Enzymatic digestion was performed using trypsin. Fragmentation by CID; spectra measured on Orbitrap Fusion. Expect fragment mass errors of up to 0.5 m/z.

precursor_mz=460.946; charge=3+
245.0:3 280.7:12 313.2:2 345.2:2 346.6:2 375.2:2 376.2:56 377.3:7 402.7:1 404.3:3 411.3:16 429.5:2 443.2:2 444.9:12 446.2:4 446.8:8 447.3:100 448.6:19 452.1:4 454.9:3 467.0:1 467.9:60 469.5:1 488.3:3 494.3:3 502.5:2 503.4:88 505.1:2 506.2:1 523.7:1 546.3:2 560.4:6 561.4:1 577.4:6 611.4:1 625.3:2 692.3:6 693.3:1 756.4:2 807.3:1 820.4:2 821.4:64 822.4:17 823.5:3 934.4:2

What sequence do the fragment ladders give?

A precursor at m/z 460.946 with charge 3+ means a neutral mass of 1379.816 Da.

y ladder from the C-terminus, baseline water + proton = 19.018:
y1 376.2: +357.2 = K(+229.16)
y2 447.3: +71.1 = A
y3 560.4: +113.1 = L/I
Final y -> MH+: 820.4 = an unresolved gap

Take a proton (1.007) as the start and read the b series from the N-terminus:
b 577.4: +576.4 = an unresolved gap
b 692.3: +114.9 = D
b 821.4: +129.1 = E
b 934.4: +113.0 = L/I
Step from the final b ion to the whole peptide (MH+ - H2O): 428.4 = perhaps A + K(+229.16) (order unknown)

Reading, N- to C-terminus: [576.4]DELAK(tmt) (unresolved stretches are given as masses). Read L as L or I.

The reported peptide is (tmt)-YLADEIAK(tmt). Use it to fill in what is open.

The gap of 576.4 is (tmt)-YLA, calculated 576.347.
The peptide's calculated mass is 1379.807 Da.

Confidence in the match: confident, 99%
Peak labels:
ion	m/z
y_3^2	280.7
b_4^2	346.6
y_1	376.2
y_1 isotope	377.3
b_5^2	411.3
y_2	447.3
b_6^2	467.9
b_2-H2O	488.3
b_7-H2O^2	494.3
b_7^2	503.4
y_3	560.4
y_3 isotope	561.4
b_3	577.4
b_4	692.3
b_4 isotope	693.3
b_5	821.4
b_5 isotope	822.4
b_6	934.4